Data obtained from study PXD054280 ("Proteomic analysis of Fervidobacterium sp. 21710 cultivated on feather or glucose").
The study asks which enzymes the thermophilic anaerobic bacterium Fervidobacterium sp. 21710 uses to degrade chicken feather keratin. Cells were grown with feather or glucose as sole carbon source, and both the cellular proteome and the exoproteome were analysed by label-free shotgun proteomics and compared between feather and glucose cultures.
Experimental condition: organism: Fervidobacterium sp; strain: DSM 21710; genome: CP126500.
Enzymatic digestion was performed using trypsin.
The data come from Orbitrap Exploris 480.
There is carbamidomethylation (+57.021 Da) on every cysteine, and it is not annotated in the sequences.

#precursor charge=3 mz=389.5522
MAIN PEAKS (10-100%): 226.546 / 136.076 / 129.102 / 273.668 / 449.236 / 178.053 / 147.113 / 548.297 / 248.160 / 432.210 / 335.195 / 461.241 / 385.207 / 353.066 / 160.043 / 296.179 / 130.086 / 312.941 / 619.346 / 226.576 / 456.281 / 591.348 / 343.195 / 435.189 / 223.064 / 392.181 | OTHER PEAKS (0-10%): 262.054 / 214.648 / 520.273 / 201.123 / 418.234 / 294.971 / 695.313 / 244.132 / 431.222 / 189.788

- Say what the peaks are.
  147.113 y1 +K | 248.160 y2 +T | 335.195 y3 +S | 449.236 y4 +N | 343.195 b3 +VKD | 456.281 b4 +I | 619.346 b5 +Y | 129.102 y1-H2O | 130.086 y1-NH3 | 431.222 y4-H2O | 432.210 y4-NH3 | 461.241 y8-H2O 2+ | 591.348 a5 | 392.181 internal-DIY | 520.273 internal-KDIY | 136.076 immonium Y

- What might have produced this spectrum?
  {"VKDIYVNSTK": 0.99}